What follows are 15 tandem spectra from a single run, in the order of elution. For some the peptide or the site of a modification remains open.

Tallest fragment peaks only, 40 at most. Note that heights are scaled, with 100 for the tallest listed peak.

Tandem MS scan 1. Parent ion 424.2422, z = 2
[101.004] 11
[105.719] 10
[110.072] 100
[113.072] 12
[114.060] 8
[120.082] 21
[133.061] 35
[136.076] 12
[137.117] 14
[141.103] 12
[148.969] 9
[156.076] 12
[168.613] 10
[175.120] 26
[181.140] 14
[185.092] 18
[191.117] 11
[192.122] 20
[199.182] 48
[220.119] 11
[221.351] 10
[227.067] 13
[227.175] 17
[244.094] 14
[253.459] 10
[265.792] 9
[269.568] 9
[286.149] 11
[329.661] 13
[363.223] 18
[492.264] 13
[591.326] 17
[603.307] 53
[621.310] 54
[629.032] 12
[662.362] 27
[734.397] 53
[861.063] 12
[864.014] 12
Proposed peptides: {"LLEEHAK(+8.01)": 0.60, "LLEM(+15.99)GLR": 0.35}
More than one peptide fits the precursor and some of the fragments.
Measured neutral mass: 846.470 Da
Assigned peaks (first sequence): 110.072 H immonium; 137.117 y1-H2O; 199.182 a2; 227.175 b2; 363.223 y3; 492.264 y4; 603.307 y5-H2O; 621.310 y5; 734.397 y6

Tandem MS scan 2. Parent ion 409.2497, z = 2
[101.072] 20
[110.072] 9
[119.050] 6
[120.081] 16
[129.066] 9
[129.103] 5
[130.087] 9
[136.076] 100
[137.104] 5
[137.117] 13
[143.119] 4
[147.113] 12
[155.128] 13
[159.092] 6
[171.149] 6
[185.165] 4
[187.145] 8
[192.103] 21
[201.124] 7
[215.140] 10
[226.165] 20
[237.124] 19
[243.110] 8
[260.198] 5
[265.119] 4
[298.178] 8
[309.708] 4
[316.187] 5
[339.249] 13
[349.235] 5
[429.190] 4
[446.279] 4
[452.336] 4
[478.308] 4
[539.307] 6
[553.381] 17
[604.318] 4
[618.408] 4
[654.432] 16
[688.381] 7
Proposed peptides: {"YTTLIAK(+8.01)": 0.99}
Mods: a heavy SILAC label on K7 | Chemical formula: C32[13C]6H64N6[15N]2O11 | Cleavages seen: 6 of 6 | Measured neutral mass: 816.485 Da
Assigned peaks: 136.076 Y immonium; 137.117 y1-H2O; 155.128 y1; 187.145 internal TL-CO; 215.140 internal TL; 226.165 y2; 237.124 a2; 265.119 b2; 298.178 internal TTL-H2O; 316.187 internal TTL; 339.249 y3; 452.336 y4; 553.381 y5; 654.432 y6

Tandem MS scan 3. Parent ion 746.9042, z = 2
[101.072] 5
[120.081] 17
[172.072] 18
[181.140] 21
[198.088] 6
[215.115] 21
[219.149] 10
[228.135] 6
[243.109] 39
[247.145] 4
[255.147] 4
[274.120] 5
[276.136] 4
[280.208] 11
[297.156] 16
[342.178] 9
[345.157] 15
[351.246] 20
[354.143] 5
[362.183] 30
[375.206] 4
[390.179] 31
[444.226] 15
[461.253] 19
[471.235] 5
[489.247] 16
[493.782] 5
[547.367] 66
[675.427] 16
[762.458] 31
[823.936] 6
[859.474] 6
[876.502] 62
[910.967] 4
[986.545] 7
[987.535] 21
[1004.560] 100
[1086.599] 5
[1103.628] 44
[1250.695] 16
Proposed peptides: {"GGGAFVQNSQPVAVR(+6.02)": 0.99}
Mods: a heavy SILAC label on R15 | Chemical formula: C58[13C]6H103N21O20 | Cleavages seen: 11 of 14 | Measured neutral mass: 1491.794 Da
Assigned peaks: 101.072 Q immonium; 120.081 F immonium; 172.072 b3; 181.140 y1; 215.115 a4; 219.149 internal FV-CO; 228.135 internal VQ; 243.109 b4; 247.145 internal FV; 276.136 internal GAF; 280.208 y2; 342.178 internal VQN; 351.246 y3; 362.183 a5; 375.206 internal FVQ; 390.179 b5; 461.253 a6; 471.235 b6-H2O; 489.247 b6; 493.782 y9-H2O^2; 547.367 y5; 675.427 y6; 762.458 y7; 859.474 y8-NH3; 876.502 y8; 986.545 y9-H2O; 987.535 y9-NH3; 1004.560 y9; 1086.599 y10-NH3; 1103.628 y10; 1250.695 y11

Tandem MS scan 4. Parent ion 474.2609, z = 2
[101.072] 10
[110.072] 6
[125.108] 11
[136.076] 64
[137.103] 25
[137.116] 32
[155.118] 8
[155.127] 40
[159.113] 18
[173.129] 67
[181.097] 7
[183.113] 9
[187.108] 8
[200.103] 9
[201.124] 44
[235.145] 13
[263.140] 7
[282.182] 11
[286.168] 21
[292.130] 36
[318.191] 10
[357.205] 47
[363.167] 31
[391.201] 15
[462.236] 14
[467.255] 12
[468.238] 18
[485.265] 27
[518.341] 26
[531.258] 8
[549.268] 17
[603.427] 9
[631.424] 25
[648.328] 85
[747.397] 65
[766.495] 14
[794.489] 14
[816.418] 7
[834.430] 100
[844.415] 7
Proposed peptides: {"LSVYQAMK(+8.01)": 0.99}
Mods: a heavy SILAC label on K8 | Chemical formula: C36[13C]6H70N8[15N]2O12S | Cleavages seen: 7 of 7 | Measured neutral mass: 946.507 Da
Assigned peaks: 101.072 Q immonium; 136.076 Y immonium; 137.116 y1-H2O; 155.127 y1; 159.113 internal SV-CO; 173.129 a2; 183.113 b2-H2O; 187.108 internal SV; 200.103 internal QA; 201.124 b2; 235.145 internal VY-CO; 263.140 internal VY; 282.182 b3-H2O; 286.168 y2; 292.130 internal YQ; 357.205 y3; 363.167 internal YQA; 391.201 internal VYQ; 462.236 internal VYQA; 467.255 y4-H2O; 468.238 y4-NH3; 485.265 y4; 648.328 y5; 747.397 y6; 816.418 y7-H2O; 834.430 y7

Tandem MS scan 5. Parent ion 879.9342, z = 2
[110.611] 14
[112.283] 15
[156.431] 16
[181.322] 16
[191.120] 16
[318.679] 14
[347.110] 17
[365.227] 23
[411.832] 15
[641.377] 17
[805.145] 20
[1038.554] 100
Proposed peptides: {"FTQDTQPHYIYSPR(+6.02)": 0.60}
Measured neutral mass: 1757.854 Da
Assigned peaks: 365.227 y3; 641.377 y5; 1038.554 y8

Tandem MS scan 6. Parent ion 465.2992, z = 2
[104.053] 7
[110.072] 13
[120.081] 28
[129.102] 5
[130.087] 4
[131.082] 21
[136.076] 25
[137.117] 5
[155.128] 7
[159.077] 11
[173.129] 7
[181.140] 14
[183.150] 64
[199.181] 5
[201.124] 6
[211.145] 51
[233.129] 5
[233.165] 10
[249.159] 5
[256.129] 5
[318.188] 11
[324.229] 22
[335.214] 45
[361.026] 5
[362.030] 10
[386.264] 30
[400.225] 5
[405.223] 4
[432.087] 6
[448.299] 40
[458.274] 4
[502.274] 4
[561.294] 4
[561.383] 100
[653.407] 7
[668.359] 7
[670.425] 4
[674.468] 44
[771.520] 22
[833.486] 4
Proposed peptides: {"SAPLLLPGR(+6.02)": 0.99}
Mods: a heavy SILAC label on R9 | Chemical formula: C36[13C]6H74N12O11 | Cleavages seen: 6 of 8 | Measured neutral mass: 928.584 Da
Assigned peaks: 131.082 a2; 159.077 b2; 181.140 y1; 183.150 internal PL-CO; 211.145 internal PL; 256.129 b3; 318.188 y3-NH3; 324.229 internal PLL; 335.214 y3; 386.264 y7^2; 448.299 y4; 561.383 y5; 674.468 y6; 771.520 y7

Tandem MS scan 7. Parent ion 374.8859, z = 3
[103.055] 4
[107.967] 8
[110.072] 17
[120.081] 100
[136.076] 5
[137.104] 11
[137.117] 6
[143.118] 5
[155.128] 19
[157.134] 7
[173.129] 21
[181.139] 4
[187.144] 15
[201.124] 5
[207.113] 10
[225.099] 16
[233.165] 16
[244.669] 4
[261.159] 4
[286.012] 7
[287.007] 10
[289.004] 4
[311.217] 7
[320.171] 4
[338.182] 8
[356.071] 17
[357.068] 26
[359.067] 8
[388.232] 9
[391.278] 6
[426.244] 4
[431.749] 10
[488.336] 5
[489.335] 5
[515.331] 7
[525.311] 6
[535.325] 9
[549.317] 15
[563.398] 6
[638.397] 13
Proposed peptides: {"FLSHLVDGVK(+8.01)": 0.99}
Mods: a heavy SILAC label on K10 | Chemical formula: C46[13C]6H83N11[15N]2O14 | Cleavages seen: 7 of 9 | Measured neutral mass: 1121.636 Da
Assigned peaks: 110.072 H immonium; 120.081 F immonium; 137.117 y1-H2O; 155.128 y1; 173.129 internal LS-CO; 201.124 internal LS; 225.099 internal SH; 233.165 a2; 261.159 b2; 311.217 y3; 320.171 internal LSH-H2O; 338.182 internal LSH; 388.232 y7^2; 426.244 y4; 431.749 y8^2; 525.311 y5; 638.397 y6

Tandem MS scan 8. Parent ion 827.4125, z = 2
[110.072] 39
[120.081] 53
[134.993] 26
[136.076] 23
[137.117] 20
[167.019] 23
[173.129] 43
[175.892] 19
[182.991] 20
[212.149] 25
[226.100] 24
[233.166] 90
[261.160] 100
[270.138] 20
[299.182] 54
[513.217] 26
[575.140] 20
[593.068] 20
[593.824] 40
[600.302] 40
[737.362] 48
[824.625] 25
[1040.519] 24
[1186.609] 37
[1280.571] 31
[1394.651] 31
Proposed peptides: {"IFINNEWHDSVSGK(+8.01)": 0.90}
Mods: a heavy SILAC label on K14 | Chemical formula: C68[13C]6H108N18[15N]2O23 | Cleavages seen: 6 of 13 | Measured neutral mass: 1652.810 Da
Assigned peaks: 110.072 H immonium; 120.081 F immonium; 137.117 y1-H2O; 212.149 y2; 233.166 a2; 261.160 b2; 299.182 y3; 600.302 y6; 737.362 y7; 1280.571 y11

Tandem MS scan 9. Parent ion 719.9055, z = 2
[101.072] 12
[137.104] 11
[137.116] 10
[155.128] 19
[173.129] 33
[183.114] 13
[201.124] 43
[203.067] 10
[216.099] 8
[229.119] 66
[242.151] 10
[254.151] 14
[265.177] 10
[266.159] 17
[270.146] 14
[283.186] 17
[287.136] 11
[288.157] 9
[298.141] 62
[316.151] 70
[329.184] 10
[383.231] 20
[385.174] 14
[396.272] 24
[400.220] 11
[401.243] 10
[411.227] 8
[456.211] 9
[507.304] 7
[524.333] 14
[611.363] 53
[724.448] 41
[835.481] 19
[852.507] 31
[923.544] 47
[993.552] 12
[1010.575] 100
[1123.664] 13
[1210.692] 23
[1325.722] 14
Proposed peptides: {"IDSLSAQLSQLQK(+8.01)": 0.99}
Mods: a heavy SILAC label on K13 | Chemical formula: C55[13C]6H107N15[15N]2O22 | Cleavages seen: 12 of 12 | Measured neutral mass: 1437.796 Da
Assigned peaks: 101.072 Q immonium; 137.116 y1-H2O; 155.128 y1; 201.124 a2; 203.067 internal DS; 216.099 internal SQ; 229.119 b2; 242.151 internal QL; 265.177 y2-H2O; 266.159 y2-NH3; 283.186 y2; 287.136 internal SAQ; 288.157 a3; 298.141 b3-H2O; 316.151 b3; 329.184 internal QLS; 396.272 y3; 400.220 internal LSAQ; 411.227 b4-H2O; 507.304 y4-NH3; 524.333 y4; 611.363 y5; 724.448 y6; 835.481 y7-NH3; 852.507 y7; 923.544 y8; 993.552 y9-NH3; 1010.575 y9; 1123.664 y10; 1210.692 y11; 1325.722 y12

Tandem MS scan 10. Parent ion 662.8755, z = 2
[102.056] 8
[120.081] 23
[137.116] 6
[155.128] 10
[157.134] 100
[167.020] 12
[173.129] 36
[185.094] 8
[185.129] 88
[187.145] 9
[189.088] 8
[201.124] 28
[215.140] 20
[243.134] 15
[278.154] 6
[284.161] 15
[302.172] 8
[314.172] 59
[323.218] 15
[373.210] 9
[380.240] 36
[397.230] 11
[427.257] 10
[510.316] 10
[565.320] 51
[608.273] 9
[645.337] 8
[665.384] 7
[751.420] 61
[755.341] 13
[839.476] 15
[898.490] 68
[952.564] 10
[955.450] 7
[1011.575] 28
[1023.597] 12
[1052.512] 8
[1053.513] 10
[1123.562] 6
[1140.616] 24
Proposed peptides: {"AIELFSVGQGPAK(+8.01)": 0.99}
Mods: a heavy SILAC label on K13 | Chemical formula: C54[13C]6H97N13[15N]2O18 | Cleavages seen: 8 of 12 | Measured neutral mass: 1323.736 Da
Assigned peaks: 102.056 E immonium; 120.081 F immonium; 137.116 y1-H2O; 155.128 y1; 157.134 a2; 185.129 b2; 215.140 internal IE-CO; 243.134 internal IE; 314.172 b3; 323.218 y3; 380.240 y4; 427.257 b4; 565.320 y6; 751.420 y8; 898.490 y9; 1011.575 y10; 1140.616 y11

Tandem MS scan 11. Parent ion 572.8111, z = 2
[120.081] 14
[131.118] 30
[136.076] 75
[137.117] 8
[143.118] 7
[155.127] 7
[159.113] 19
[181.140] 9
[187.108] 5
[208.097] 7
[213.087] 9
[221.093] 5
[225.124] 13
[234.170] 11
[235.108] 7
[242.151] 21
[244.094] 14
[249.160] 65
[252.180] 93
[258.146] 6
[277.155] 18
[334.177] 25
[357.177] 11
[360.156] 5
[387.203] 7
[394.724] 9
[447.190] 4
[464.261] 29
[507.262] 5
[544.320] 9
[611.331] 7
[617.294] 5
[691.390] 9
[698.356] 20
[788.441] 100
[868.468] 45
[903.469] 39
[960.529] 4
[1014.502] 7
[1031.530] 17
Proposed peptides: {"IYGISFPDPK(+8.01)": 0.99}
Mods: a heavy SILAC label on K10 | Chemical formula: C49[13C]6H81N9[15N]2O15 | Cleavages seen: 8 of 9 | Measured neutral mass: 1143.608 Da
Assigned peaks: 120.081 F immonium; 136.076 Y immonium; 137.117 y1-H2O; 155.127 y1; 213.087 internal PD; 221.093 internal YG; 234.170 y2-H2O; 235.108 internal SF; 249.160 a2; 252.180 y2; 258.146 internal GIS; 277.155 b2; 334.177 b3; 360.156 internal FPD; 447.190 internal SFPD; 464.261 y4; 507.262 y9-H2O^2; 611.331 y5; 698.356 y6; 868.468 y8; 1014.502 y9-NH3; 1031.530 y9

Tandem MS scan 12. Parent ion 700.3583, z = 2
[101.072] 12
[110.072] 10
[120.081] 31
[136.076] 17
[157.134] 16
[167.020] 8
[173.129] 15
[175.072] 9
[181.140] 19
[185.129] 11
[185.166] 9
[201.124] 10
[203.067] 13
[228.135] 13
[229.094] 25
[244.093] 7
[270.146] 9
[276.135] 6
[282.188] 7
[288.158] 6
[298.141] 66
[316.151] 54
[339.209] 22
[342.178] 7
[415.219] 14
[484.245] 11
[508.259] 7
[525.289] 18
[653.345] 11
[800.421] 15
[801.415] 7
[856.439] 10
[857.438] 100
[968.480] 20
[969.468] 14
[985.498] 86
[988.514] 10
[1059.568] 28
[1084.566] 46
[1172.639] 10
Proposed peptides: {"DSIVQGFQWGTR(+6.02)": 0.99}
Mods: a heavy SILAC label on R12 | Chemical formula: C56[13C]6H92N18O19 | Cleavages seen: 10 of 11 | Measured neutral mass: 1398.702 Da
Assigned peaks: 101.072 Q immonium; 120.081 F immonium; 173.129 internal SI-CO; 175.072 a2; 181.140 y1; 201.124 internal SI; 203.067 b2; 228.135 internal VQ; 276.135 internal FQ; 282.188 y2; 288.158 a3; 298.141 b3-H2O; 316.151 b3; 339.209 y3; 415.219 b4; 484.245 y8-H2O^2; 508.259 y4-NH3; 525.289 y4; 653.345 y5; 800.421 y6; 857.438 y7; 968.480 y8-NH3; 985.498 y8; 1084.566 y9

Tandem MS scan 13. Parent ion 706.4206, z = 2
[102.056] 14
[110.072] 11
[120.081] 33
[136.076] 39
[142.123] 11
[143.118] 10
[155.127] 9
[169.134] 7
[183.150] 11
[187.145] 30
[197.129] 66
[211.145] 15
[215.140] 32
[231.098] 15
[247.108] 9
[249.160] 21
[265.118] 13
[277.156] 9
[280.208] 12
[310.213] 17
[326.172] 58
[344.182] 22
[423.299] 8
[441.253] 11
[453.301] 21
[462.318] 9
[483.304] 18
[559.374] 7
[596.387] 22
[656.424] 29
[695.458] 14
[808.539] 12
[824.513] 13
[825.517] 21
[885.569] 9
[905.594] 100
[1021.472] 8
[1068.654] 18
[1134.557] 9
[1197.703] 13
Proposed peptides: {"LTEYPLVINTLK(+8.01)": 0.99}
Mods: a heavy SILAC label on K12 | Chemical formula: C60[13C]6H110N12[15N]2O19 | Cleavages seen: 8 of 11 | Measured neutral mass: 1410.827 Da
Assigned peaks: 102.056 E immonium; 136.076 Y immonium; 155.127 y1; 183.150 internal PL-CO; 187.145 a2; 197.129 b2-H2O; 211.145 internal PL; 215.140 b2; 231.098 internal TE; 310.213 internal PLV; 326.172 b3-H2O; 344.182 b3; 423.299 internal PLVI; 453.301 y8^2; 483.304 y4; 596.387 y5; 695.458 y6; 808.539 y7; 905.594 y8; 1068.654 y9; 1197.703 y10

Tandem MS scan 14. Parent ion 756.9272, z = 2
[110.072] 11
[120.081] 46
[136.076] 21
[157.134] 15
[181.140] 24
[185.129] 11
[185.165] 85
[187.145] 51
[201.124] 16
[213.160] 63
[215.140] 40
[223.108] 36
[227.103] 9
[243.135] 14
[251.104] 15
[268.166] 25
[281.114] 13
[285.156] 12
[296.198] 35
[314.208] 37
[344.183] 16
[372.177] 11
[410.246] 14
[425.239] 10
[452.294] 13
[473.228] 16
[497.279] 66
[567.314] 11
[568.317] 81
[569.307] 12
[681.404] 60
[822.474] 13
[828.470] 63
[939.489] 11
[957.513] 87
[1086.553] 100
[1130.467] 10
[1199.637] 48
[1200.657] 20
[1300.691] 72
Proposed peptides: {"LVTLEEFLASTQR(+6.02)": 0.99}
Mods: a heavy SILAC label on R13 | Chemical formula: C61[13C]6H111N17O22 | Cleavages seen: 10 of 12 | Measured neutral mass: 1511.840 Da
Assigned peaks: 120.081 F immonium; 157.134 internal LA-CO; 181.140 y1; 185.129 internal LA; 185.165 a2; 187.145 internal TL-CO; 201.124 internal VT; 213.160 b2; 215.140 internal TL; 243.135 internal LE; 296.198 b3-H2O; 314.208 b3; 344.183 internal TLE; 372.177 internal LEE; 410.246 y3; 473.228 internal TLEE; 497.279 y4; 568.317 y5; 681.404 y6; 828.470 y7; 957.513 y8; 1086.553 y9; 1199.637 y10; 1300.691 y11

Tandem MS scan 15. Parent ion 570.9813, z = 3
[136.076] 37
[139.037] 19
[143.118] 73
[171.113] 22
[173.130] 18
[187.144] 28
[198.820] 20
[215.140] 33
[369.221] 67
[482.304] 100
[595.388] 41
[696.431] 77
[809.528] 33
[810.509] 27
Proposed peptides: {"GLGTDEESILTLLTSR(+6.02)": 0.90}
Mods: a heavy SILAC label on R16 | Chemical formula: C66[13C]6H125N19O28 | Cleavages seen: 6 of 15 | Measured neutral mass: 1709.922 Da
Assigned peaks: 143.118 a2; 171.113 b2; 187.144 internal LT-CO; 215.140 internal LT; 369.221 y3; 482.304 y4; 595.388 y5; 696.431 y6; 809.528 y7

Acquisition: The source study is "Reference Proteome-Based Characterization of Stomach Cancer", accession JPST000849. The sample was taken from Homo sapiens. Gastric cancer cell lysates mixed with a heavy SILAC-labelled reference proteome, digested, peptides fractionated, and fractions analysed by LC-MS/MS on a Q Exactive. Digestion protease: trypsin. The measurements used Q Exactive as the mass spectrometer and HCD for fragmentation.